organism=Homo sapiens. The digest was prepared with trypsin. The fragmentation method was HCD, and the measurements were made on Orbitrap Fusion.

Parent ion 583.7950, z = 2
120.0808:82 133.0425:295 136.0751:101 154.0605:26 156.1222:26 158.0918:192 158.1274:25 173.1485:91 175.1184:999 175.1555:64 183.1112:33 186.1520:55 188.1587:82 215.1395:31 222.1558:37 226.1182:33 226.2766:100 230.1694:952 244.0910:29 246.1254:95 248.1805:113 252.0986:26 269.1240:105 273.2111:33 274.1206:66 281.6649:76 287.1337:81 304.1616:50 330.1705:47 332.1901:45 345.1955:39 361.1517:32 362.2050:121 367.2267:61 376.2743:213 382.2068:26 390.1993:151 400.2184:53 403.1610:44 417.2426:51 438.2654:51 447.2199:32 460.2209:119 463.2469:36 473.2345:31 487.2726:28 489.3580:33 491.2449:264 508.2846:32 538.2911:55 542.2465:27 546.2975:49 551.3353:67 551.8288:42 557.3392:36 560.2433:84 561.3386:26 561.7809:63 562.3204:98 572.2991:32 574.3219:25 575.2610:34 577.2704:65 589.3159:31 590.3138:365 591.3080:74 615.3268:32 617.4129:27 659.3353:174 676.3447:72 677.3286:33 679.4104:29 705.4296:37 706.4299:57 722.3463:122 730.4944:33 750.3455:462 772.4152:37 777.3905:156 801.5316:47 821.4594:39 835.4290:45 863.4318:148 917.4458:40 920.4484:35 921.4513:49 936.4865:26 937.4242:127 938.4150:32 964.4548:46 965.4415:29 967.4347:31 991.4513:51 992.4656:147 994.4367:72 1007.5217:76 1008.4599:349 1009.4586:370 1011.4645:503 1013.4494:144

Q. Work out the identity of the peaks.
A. 175.1184 [y1 +R], 304.1616 [y2 +E], 417.2426 [y3 +L], 577.2704 [y4 +C(+57.02)], 676.3447 [y5 +V], 777.3905 [y6 +T], 390.1993 [b1 +(+229.16)-C(+57.02)], 491.2449 [b2 +T], 590.3138 [b3 +V], 750.3455 [b4 +C(+57.02)], 863.4318 [b5 +L], 992.4656 [b6 +E], 158.0918 [y1-NH3], 287.1337 [y2-NH3], 400.2184 [y3-NH3], 560.2433 [y4-NH3], 473.2345 [b2-H2O], 572.2991 [b3-H2O], 362.2050 [a1], 463.2469 [a2], 562.3204 [a3], 722.3463 [a4], 835.4290 [a5], 361.1517 [TVC(+57.02) internal], 403.1610 [C(+57.02)LE internal], 133.0425 [immonium C(cam)], 230.1694 [intact tag]

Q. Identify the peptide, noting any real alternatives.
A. (+229.16)-C(+57.02)TVC(+57.02)LER
P(correct): 0.99